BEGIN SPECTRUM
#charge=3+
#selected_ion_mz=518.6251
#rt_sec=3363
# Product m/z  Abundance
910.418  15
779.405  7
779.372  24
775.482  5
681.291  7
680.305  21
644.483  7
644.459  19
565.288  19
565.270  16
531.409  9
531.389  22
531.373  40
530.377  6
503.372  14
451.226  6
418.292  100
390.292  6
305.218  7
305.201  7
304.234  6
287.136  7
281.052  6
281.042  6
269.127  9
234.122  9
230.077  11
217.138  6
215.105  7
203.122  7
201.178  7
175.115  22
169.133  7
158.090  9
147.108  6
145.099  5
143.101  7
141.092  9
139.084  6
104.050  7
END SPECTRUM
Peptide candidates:
1. (itraq8)-LLLMVDNFER (99%)
Precursor error: -3.6 ppm
Intensity explained: 61%
Bond coverage: 8 of 9
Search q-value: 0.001
Precursor neutral mass: 1552.853 Da
Peak annotations:
immonium M 104.050
y1-NH3 158.090
y1 175.115
internal-DN 230.077
y2-NH3 287.136
a1 390.292
b1 418.292
y3 451.226
a2 503.372
b2 531.373
y4 565.270
b3 644.459
y5 680.305
y6 779.372
y7 910.418

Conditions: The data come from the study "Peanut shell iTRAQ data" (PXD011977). The sample was taken from Arachis hypogaea. Sample conditions: run type: fraction series; material: shell; extract: high-pH reversed-phase peptide fraction; itraq channels: mixed treatment conditions. enzyme=trypsin. What were the spectra measured on? TripleTOF 5600.